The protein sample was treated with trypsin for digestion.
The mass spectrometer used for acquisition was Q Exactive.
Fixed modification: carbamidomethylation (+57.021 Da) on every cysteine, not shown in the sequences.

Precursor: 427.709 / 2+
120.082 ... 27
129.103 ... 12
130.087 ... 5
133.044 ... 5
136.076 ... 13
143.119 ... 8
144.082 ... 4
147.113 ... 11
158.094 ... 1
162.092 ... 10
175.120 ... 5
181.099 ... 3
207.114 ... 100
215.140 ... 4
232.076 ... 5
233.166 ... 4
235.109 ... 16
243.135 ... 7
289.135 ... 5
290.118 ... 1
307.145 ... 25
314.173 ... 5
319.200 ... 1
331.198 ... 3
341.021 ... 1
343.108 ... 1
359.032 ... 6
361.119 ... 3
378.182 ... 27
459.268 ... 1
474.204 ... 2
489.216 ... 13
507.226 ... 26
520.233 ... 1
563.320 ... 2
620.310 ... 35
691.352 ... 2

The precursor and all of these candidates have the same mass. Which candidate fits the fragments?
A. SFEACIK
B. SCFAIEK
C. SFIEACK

C, i.e. SFIEACK. Totals of matched b and y ions: 3 for A, 1 for B and 6 for C.

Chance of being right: 0.99
Ion assignments: F immonium (120.082) | y(1)-H2O (129.103) | y(1)-NH3 (130.087) | C(cam) immonium (133.044) | y(1) (147.113) | a(2) (207.114) | int IE-CO (215.140) | int AC (232.076) | b(2) (235.109) | int IE (243.135) | y(2)-H2O (289.135) | y(2)-NH3 (290.118) | y(2) (307.145) | int IEA (314.173) | int EAC-H2O (343.108) | int EAC (361.119) | y(3) (378.182) | int IEAC (474.204) | y(4)-H2O (489.216) | y(4) (507.226) | y(5) (620.310)